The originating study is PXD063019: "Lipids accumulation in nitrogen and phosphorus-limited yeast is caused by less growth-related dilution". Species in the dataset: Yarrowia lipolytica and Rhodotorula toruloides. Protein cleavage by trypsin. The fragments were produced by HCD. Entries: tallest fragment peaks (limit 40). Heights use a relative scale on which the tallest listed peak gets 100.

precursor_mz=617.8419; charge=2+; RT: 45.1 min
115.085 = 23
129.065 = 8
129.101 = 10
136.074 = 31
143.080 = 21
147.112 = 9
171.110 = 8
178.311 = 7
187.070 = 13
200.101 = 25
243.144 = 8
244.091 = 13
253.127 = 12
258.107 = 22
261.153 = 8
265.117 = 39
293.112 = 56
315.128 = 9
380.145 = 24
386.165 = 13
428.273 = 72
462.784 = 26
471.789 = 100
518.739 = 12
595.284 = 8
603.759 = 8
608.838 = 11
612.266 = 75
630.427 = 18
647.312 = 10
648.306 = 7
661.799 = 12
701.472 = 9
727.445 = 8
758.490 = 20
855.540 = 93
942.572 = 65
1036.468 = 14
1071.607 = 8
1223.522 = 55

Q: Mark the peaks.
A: y9++ (471.79) | y8 (855.54) | y8++ (428.27) | y9 (942.57) | b2 (293.11) | a2 (265.12) | imm(Y) (136.07) | y9-H2O++ (462.78) | b3 (380.15) | y7 (758.49) | y5 (630.43) | precursor-H2O++ (608.84) | y1-H2O (129.10) | y1 (147.11) | y6 (701.47) | GA internal (129.07) | y10 (1071.61)

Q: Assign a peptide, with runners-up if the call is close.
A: YESPGATILRK [99%]

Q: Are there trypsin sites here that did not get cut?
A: Yes; the enzyme missed 1, after R10.

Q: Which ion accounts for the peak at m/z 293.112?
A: m/z 293.112 is identified as b2, representing the first 2 residues (YE), charge 1+.

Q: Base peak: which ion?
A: m/z 471.789 is labelled y9++, which refers to the last 9 residues (SPGATILRK), charge 2+.